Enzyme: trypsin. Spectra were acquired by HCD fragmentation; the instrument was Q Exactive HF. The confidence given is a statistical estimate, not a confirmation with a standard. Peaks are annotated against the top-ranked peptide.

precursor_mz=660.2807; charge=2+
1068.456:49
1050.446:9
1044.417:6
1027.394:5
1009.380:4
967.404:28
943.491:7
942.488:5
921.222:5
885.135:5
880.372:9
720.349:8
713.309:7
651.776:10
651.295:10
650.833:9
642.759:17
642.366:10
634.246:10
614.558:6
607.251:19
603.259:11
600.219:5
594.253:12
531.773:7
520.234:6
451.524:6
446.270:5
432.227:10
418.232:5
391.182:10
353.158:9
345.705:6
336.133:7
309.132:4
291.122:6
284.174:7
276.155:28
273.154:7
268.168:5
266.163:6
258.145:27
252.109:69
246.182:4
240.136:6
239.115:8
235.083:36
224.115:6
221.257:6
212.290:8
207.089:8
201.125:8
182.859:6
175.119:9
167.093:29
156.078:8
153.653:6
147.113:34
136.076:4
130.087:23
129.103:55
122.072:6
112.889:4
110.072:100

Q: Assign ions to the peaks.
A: 147.113 [y1 +K] | 276.155 [y2 +E] | 391.182 [y3 +D] | 607.251 [y5 +SE] | 720.349 [y6 +I] | 880.372 [y7 +C[Carbamidomethyl]] | 967.404 [y8 +S] | 1068.456 [y9 +T] | 603.259 [y10++ +H] | 252.109 [b2 +NH] | 353.158 [b3 +T] | 600.219 [b5 +SC[Carbamidomethyl]] | 713.309 [b6 +I] | 129.103 [y1-H2O] | 130.087 [y1-NH3] | 258.145 [y2-H2O] | 1050.446 [y9-H2O] | 594.253 [y10-H2O++] | 235.083 [b2-NH3] | 336.133 [b3-NH3] | 224.115 [a2] | 201.125 [internal IS] | 239.115 [internal HT] | 110.072 [H immonium]

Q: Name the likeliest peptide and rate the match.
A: NHTSC[Carbamidomethyl]ISEDEK - 99%

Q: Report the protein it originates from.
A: UPF0743 protein YCR087C-A (YCR087C-A, P37263), residues 47 to 57.

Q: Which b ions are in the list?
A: b2, b3, b5 and b6.

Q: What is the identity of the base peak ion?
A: m/z 110.072 represents H immonium, namely the immonium ion of histidine.